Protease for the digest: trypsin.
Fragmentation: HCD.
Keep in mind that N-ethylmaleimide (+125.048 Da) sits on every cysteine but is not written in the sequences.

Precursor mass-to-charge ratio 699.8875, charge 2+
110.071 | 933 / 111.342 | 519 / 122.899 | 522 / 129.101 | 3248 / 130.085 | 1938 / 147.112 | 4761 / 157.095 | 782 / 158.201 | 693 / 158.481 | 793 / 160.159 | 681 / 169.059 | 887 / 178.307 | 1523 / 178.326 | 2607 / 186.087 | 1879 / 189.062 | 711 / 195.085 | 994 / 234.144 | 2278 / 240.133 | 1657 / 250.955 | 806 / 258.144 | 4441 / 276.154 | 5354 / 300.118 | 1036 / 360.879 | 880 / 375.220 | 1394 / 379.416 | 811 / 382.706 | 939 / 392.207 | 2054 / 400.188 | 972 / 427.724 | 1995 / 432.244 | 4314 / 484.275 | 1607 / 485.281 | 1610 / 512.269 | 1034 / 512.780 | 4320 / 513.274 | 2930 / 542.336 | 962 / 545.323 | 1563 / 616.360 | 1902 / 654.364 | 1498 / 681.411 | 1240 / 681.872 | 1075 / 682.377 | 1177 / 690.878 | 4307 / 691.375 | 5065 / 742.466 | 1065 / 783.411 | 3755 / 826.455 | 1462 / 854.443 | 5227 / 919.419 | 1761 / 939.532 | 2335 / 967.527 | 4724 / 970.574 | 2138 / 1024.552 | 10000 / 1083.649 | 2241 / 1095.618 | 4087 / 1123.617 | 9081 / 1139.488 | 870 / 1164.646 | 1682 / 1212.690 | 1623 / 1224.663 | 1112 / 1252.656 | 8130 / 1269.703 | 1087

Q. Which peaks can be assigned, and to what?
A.
147.112: y1
276.154: y2
375.220: y3
432.244: y4
545.323: y5
616.360: y6
654.364: b6
783.411: b7
392.207: b7++
854.443: b8
427.724: b8++
967.527: b9
484.275: b9++
1024.552: b10
512.780: b10++
1123.617: b11
1252.656: b12
129.101: y1-H2O
130.085: y1-NH3
258.144: y2-H2O
1224.663: y12-H2O
939.532: a9
1095.618: a11
690.878: parent-H2O++
691.375: parent-NH3++
157.095: GV internal
186.087: NA internal

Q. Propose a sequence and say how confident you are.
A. RNAQLAEALGVEK (0.99)

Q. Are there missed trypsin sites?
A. 1 skipped, after R1.

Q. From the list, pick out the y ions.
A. y1, y2, y3, y4, y5 and y6.

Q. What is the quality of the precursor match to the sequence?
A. Since the calculated m/z is 699.8886, the error works out to -1.6 ppm.